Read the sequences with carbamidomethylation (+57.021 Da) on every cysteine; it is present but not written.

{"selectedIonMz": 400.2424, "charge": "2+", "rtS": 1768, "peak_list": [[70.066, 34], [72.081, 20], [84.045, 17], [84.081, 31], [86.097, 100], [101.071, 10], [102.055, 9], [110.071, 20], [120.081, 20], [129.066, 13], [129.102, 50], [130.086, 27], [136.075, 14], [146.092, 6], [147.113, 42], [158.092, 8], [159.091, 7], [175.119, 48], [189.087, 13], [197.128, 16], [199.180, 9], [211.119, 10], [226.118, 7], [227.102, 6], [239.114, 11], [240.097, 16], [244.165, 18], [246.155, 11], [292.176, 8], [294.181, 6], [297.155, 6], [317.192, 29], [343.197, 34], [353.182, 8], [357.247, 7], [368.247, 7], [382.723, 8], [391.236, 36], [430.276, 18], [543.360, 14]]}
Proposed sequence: QQLLAAR 0.99
Chemical formula: C34H62N12O10
Monoisotopic mass: 798.4712 Da
Precursor mass error: -1.2 ppm
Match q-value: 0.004
Fragment ions:
  175.119 y1
  246.155 y2
  317.192 y3
  430.276 y4
  543.360 y5
  158.092 y1-NH3
  239.114 b2-H2O
  240.097 b2-NH3
  353.182 b3-NH3
  101.071 a1
  391.236 precursor-H2O^2
  84.045 imm(Q-NH3)
  86.097 imm(L/I)

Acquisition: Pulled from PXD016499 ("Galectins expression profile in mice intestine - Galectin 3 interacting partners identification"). Species sampled: Mus musculus. For digestion, trypsin was used. Fragmentation was done with HCD.